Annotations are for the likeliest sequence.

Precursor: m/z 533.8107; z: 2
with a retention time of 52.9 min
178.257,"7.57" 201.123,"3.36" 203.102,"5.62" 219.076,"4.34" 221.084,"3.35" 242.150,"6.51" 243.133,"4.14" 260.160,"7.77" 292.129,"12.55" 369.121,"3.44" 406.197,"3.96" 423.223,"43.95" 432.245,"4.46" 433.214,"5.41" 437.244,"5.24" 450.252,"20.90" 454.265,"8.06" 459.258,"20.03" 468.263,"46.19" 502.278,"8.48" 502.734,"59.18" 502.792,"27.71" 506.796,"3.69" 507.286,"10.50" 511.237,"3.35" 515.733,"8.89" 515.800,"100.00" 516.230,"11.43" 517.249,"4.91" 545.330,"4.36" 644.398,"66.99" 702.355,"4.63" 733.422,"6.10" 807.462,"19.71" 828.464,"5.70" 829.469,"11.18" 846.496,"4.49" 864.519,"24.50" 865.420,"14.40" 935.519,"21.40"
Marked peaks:
644.398: b6
468.263: b8++
423.223: y3
864.519: y7
935.519: b8
459.258: b8-H2O++
807.462: b7
292.129: internal-YQ
260.160: y2
242.150: y2-H2O
203.102: b2
432.245: b4
545.330: b5
243.133: y2-NH3
406.197: y3-NH3
Sequence: TTTKLVYQI
Posterior probability: 0.99
Competing matches: none
Theoretical neutral mass: 1065.6070 Da | Cleavages seen: 6 of 8 | Protein's organism: Homo sapiens | Order taken from the database: T3-K4

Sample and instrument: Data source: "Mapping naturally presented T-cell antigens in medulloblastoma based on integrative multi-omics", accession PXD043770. The sample under study is from Homo sapiens. Immunopeptidomics atlas of medulloblastoma: HLA class I and class II peptides were immunoprecipitated from tumors of patients and sequenced by LC-MS/MS to find tumor-associated antigens, compared against a benign immunopeptidome database and integrated with transcriptomic and epigenetic data. Each tumor gives HLA class I and, for some, class II eluates, often with repeated injections. Experimental condition: material: brain tumor tissue; clinical group: medulloblastoma; extract: HLA class I immunoprecipitation (W6/32). The workflow contained no protease digestion step. Instrument: Orbitrap Fusion Lumos; fragmentation: CID.